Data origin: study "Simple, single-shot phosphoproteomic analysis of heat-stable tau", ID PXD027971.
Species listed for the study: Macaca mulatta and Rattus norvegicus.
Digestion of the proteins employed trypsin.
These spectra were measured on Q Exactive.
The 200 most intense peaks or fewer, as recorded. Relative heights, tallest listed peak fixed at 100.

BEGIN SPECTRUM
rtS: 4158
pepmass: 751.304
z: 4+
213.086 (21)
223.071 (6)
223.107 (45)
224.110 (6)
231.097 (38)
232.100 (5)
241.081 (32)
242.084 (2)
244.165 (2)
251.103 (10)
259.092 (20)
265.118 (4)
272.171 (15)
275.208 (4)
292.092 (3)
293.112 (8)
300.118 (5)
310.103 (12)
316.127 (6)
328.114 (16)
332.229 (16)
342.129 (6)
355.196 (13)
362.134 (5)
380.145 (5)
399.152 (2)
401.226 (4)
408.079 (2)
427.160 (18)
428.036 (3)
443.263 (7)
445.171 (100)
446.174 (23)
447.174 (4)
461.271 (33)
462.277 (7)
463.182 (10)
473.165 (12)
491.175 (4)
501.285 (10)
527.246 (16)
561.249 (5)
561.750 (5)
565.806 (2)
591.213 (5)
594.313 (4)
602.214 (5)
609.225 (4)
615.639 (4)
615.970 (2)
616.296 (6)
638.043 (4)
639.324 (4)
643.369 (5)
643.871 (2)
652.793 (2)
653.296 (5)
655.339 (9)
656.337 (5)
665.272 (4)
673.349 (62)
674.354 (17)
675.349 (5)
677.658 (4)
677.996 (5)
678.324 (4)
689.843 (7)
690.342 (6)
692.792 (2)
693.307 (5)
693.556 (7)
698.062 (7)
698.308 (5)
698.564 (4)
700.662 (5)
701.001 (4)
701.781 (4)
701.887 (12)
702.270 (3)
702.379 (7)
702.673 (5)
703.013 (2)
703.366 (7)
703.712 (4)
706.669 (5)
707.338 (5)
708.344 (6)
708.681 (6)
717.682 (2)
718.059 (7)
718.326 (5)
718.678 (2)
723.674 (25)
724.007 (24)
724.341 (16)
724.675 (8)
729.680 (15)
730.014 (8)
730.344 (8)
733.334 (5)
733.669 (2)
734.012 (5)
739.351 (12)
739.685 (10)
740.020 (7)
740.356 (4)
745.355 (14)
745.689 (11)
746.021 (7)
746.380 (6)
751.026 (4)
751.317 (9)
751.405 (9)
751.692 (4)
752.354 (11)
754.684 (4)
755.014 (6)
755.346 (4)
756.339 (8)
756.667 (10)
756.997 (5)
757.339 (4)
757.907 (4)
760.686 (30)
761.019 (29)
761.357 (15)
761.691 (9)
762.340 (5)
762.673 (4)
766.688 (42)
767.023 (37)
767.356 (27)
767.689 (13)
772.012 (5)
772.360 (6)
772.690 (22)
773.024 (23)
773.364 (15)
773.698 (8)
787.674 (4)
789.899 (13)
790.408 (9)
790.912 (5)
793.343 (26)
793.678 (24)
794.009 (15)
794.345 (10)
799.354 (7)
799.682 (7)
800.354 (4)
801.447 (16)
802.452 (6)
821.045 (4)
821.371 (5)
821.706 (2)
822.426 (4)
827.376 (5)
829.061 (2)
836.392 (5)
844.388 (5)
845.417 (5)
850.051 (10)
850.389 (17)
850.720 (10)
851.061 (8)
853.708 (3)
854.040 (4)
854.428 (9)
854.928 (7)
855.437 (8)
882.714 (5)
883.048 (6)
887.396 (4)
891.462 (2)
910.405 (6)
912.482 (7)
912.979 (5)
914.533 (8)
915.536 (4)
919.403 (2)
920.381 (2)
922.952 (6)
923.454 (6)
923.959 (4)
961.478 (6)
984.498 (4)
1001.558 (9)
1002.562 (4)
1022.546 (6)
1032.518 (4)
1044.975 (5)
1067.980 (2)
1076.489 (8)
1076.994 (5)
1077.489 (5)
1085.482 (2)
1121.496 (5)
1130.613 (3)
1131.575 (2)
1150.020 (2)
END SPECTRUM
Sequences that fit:
* EES(+79.97)YES(+79.97)SGEHESLTM(+15.99)ESLKPDEGKK | 0.35
* EESYES(+79.97)S(+79.97)GEHESLTM(+15.99)ESLKPDEGKK | 0.30
* EES(+79.97)YESS(+79.97)GEHESLTM(+15.99)ESLKPDEGKK | 0.30
These differ only in where the modification sits.
Source protein: Microtubule-associated protein 2 (Map2, P15146) | Position in protein: 1135-1159 | Taxon: Rattus norvegicus
Annotation (best match): a2 = 231.097 | a2 iso1 = 232.100 | b2-H2O = 241.081 | b2-H2O iso1 = 242.084 | b2 = 259.092 | y2 = 275.208 | b3-H3PO4 = 328.114 | y3 = 332.229 | int PDE = 342.129 | int PDEG = 399.152 | y7²⁺ = 401.226 | b3-H2O = 408.079 | y4-H2O = 443.263 | y4 = 461.271 | y4 iso1 = 462.277 | b4-H3PO4 = 491.175 | y9²⁺ = 501.285 | int PDEGK = 527.246 | y10²⁺ = 565.806 | y16³⁺ = 615.639 | y16³⁺ iso1 = 615.970 | y11²⁺ = 639.324 | y6-H2O = 655.339 | y6-H2O iso1 = 656.337 | y6 = 673.349 | y6 iso1 = 674.354 | y18³⁺ = 677.658 | y18³⁺ iso1 = 677.996 | y18³⁺ iso2 = 678.324 | y12²⁺ = 689.843 | y12²⁺ iso1 = 690.342 | y19³⁺ = 706.669 | y13²⁺ = 746.380 | y14-CH4SO²⁺ = 757.907 | y20³⁺ = 762.340 | y20³⁺ iso1 = 762.673 | y14²⁺ = 789.899 | y7 = 801.447 | y7 iso1 = 802.452 | y15-CH4SO²⁺ = 822.426 | y15-H2O²⁺ = 845.417 | y15²⁺ = 854.428 | y15²⁺ iso1 = 854.928 | y15²⁺ iso2 = 855.437 | y8 = 914.533 | y8 iso1 = 915.536 | y16²⁺ = 922.952 | y16²⁺ iso1 = 923.454 | y16²⁺ iso2 = 923.959 | y9 = 1001.558 | y9 iso1 = 1002.562 | y10 = 1130.613